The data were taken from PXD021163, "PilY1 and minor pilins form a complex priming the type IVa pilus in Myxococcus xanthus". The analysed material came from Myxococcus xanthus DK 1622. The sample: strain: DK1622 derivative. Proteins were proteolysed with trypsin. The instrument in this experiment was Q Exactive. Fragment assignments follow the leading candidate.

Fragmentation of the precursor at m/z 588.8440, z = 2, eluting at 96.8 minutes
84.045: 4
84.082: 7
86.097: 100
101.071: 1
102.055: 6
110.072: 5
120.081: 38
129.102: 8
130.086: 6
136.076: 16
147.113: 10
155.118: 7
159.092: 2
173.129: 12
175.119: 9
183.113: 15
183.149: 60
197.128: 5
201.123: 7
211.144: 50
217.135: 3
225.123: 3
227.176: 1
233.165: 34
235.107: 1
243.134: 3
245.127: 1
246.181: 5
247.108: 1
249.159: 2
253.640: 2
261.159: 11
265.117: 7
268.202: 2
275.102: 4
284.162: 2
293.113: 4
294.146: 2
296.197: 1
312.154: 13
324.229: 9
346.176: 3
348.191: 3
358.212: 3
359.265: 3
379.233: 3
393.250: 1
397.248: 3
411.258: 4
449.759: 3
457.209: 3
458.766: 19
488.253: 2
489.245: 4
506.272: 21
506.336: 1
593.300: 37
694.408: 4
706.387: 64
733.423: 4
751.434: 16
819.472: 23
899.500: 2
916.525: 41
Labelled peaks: 175.119 is y1 | 506.272 is y4 | 593.300 is y5 | 706.387 is y6 | 819.472 is y7 | 916.525 is y8 | 458.766 is y8^2+ | 261.159 is b2 | 358.212 is b3 | 245.127 is y2-17 | 489.245 is y4-17 | 899.500 is y8-17 | 449.759 is y8-18^2+ | 233.165 is a2 | 173.129 is int. LS-28 | 183.113 is int. LS-18 | 183.149 is int. PL-28 | 201.123 is int. LS | 211.144 is int. PL | 227.176 is int. LL | 235.107 is int. FS | 324.229 is int. PLL | 411.258 is int. PLLS | 86.097 is Imm-L/I | 120.081 is Imm-F
Assignment: LFPLLSPFSR, probability 99%
Monoisotopic mass: 1175.6703 Da
Precursor mass error: +2.7 ppm
Share of listed intensity explained: 77%
Cleavages seen: 6 of 9
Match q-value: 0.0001
From protein: [acyl-carrier-protein] S-malonyltransferase (fabD, Q1D5F1)
Measured neutral mass: 1175.673 Da
Order not shown by the fragments: L1-F2, P7-S9